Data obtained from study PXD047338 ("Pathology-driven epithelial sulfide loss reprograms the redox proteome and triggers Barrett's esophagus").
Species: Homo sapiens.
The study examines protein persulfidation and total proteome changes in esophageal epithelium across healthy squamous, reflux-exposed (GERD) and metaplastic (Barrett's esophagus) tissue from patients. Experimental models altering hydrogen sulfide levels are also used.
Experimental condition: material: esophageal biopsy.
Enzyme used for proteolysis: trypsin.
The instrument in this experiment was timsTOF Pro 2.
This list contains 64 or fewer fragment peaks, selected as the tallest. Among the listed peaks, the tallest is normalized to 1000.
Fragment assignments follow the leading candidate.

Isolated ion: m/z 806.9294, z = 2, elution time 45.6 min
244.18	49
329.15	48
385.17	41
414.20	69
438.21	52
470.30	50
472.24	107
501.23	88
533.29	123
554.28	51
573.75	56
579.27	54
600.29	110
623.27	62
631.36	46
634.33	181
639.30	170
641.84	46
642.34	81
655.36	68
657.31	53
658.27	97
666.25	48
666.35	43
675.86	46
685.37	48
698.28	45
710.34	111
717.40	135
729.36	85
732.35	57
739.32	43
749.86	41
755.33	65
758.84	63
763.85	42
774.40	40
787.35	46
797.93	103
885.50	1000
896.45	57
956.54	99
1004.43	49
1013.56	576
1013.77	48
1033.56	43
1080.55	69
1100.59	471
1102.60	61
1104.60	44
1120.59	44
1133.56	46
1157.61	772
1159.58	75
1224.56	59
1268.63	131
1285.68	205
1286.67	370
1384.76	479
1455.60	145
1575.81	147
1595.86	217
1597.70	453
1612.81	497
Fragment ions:
- y(5), 533.29
- y(7), 717.40
- y(9), 885.50
- y(10), 956.54
- y(11), 1013.56
- y(12), 1100.59
- y(13), 1157.61
- y(14), 1285.68
- y(15), 1384.76
- b(6), 600.29
- b(7), 657.31
- b(10), 896.45
- b(12), 1080.55
- b(14), 1268.63
- y(14)-H2O^2+, 634.33
- b(7)-H2O, 639.30
- b(8)-H2O, 710.34
- prec-H2O^2+, 797.93
Plausible peptides:
* EVVQGSGAPAALSTTPK	0.99
Calculated mass: 1611.8468 Da
Taxon: Homo sapiens
Observed mass: 1611.844 Da